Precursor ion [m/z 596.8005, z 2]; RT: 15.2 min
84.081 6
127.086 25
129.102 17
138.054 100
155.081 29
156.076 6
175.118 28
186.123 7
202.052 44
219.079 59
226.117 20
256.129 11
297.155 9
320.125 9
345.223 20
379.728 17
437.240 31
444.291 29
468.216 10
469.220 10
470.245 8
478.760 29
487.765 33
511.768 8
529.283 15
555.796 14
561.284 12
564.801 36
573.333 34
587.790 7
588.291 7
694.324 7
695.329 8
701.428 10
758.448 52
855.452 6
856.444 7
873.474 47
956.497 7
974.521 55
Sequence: AM(+15.99)TN(+0.98)GKEVGLR
Conf.: confident, 99%
Modifications: oxidation on M2 and deamidation on N4
Molecular formula: C48H85N15O18S
Calculated monoisotopic mass: 1191.5918 Da
Precursor mass error: -4.5 ppm
Explained intensity: 67%
Protein match: Putative Nitrite oxidoreductase, membrane subunit (NITMOv2_3624, A0A0K2GGE5)
Location: 91-101
Protein's organism: Nitrospira moscoviensis
Marked peaks:
84.081 6 imm. K-NH3
127.086 25 ?
129.102 17 ?
138.054 100 ?
155.081 29 b2-CH4SO
156.076 6 ?
175.118 28 y1
186.123 7 internal-GK
202.052 44 ?
219.079 59 b2
226.117 20 ?
256.129 11 b3-CH4SO
297.155 9 ?
320.125 9 b3
345.223 20 y3
379.728 17 y7^2
437.240 31 y8^2
444.291 29 y4
468.216 10 ?
469.220 10 ?
470.245 8 ?
478.760 29 y9-H2O^2
487.765 33 y9^2
511.768 8 ?
529.283 15 y10-CH4SO^2
555.796 14 ?
561.284 12 y10^2
564.801 36 precursor-CH4SO^2
573.333 34 y5
587.790 7 precursor-H2O^2
588.291 7 precursor-NH3^2
694.324 7 ?
695.329 8 ?
701.428 10 y6
758.448 52 y7
855.452 6 ?
856.444 7 y8-NH3
873.474 47 y8
956.497 7 ?
974.521 55 y9

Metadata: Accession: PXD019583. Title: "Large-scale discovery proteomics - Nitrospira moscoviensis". organism=Nitrospira moscoviensis. The protein sample was treated with trypsin for digestion. The spectra were recorded on Q Exactive.